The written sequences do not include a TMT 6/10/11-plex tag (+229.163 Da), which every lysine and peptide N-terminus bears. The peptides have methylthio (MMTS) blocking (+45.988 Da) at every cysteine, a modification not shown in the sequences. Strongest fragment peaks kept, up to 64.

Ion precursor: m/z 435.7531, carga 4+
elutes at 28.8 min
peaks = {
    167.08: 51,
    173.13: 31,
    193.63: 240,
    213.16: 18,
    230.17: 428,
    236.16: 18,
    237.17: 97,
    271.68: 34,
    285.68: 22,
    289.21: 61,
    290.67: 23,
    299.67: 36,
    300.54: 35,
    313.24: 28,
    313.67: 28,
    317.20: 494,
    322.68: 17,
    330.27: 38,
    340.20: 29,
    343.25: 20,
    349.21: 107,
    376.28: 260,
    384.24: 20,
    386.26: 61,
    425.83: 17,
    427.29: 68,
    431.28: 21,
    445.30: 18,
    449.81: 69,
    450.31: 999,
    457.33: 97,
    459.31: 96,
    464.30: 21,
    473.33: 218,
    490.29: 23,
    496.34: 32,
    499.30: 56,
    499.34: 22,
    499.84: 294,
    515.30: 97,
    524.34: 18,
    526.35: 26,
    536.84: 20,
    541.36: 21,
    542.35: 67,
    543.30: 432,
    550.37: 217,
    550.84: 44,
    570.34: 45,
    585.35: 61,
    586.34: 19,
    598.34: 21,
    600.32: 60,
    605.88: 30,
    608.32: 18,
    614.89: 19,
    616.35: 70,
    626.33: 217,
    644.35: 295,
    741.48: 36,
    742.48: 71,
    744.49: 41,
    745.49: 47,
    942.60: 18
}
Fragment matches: y1 +K (376.28) | y2 +P (473.33) | y2(2+) (237.17) | y4(2+) +KS[Phospho] (499.30) | b1 +S (317.20) | b3 +PE (543.30) | b4 +T (644.35) | b6(2+) +VK (550.84) | y3-98 (542.35) | y3-98(2+) (271.68) | y4-98(2+) (450.31) | y4-18(2+) (490.29) | y5-98(2+) (499.84) | y6-98(2+) (550.37) | y7-98(2+) (614.89) | b4-18 (626.33) | b7-98(2+) (585.35) | a1 (289.21) | a2 (386.26) | a3 (515.30) | a4 (616.35) | internal-VK (457.33) | tag ion (230.17)
Assignment: SPETVKS[Phospho]PK (confidence 99%)
Modified residues: phosphorylation on S7
Calculated monoisotopic mass: 1738.9839 Da
Mass error: -0.3 ppm
Share of listed intensity explained: 74%
Protein: Titin (Ttn, A2ASS6)
Protein positions: 34464-34472
Organism: Mus musculus

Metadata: Origin (species): Mus musculus. Conditions of this sample: strain: C57BL/6J; material: quadriceps muscle; extract: TiO2 phosphopeptide enrichment (acetyl-lysine flow-through); sex: female; mixed groups: young, aged, aged + Corylin, pooled reference. For digestion, trypsin was used. Acquisition instrument: Orbitrap Fusion Lumos.